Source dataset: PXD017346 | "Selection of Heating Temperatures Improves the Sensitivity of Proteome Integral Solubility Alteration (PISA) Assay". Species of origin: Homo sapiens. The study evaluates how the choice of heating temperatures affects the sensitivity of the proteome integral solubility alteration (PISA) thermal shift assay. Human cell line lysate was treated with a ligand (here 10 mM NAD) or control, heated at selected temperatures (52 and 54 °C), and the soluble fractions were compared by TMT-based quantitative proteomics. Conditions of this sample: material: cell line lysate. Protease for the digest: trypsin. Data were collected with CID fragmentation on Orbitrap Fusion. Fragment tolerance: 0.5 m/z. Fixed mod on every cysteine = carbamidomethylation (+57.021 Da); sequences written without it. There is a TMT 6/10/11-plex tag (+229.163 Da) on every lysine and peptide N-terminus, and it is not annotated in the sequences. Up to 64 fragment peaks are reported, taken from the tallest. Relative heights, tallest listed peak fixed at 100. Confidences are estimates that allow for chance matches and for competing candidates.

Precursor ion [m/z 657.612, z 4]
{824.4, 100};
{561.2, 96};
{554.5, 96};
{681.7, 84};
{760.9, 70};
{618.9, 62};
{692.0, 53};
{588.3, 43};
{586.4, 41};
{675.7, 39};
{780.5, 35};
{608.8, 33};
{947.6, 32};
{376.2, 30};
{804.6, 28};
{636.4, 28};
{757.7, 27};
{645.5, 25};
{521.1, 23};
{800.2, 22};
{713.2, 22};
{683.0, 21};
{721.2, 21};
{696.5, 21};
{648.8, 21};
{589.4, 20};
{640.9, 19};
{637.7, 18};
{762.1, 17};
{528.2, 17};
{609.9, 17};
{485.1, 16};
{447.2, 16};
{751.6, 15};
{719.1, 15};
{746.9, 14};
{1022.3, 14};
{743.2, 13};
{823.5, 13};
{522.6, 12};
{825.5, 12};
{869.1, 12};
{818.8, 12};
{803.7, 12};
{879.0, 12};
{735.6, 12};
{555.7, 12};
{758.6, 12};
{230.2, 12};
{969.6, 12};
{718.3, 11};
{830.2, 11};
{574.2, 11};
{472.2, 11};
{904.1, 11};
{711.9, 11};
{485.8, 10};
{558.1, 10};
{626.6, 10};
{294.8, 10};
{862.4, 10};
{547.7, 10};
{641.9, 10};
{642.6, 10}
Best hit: SQLYPEVPPEEFRPFLAK with a sodium ion in place of a proton (+21.982 Da) (unlocalised)
Confidence in the match: 0.90
Source protein: COMM domain-containing protein 1 (COMMD1, Q8N668)
Location: 37-54
Ion assignments: 376.2 (y(1)), 447.2 (y(2)), 804.6 (y(5)), 554.5 (y(7)(2+)), 618.9 (y(8)(2+)), 780.5 (y(11)(2+)), 830.2 (y(12)(2+)), 558.1 (b(3)), 721.2 (b(4)), 969.6 (b(6)), 696.5 (b(10)(2+)), 760.9 (b(11)(2+))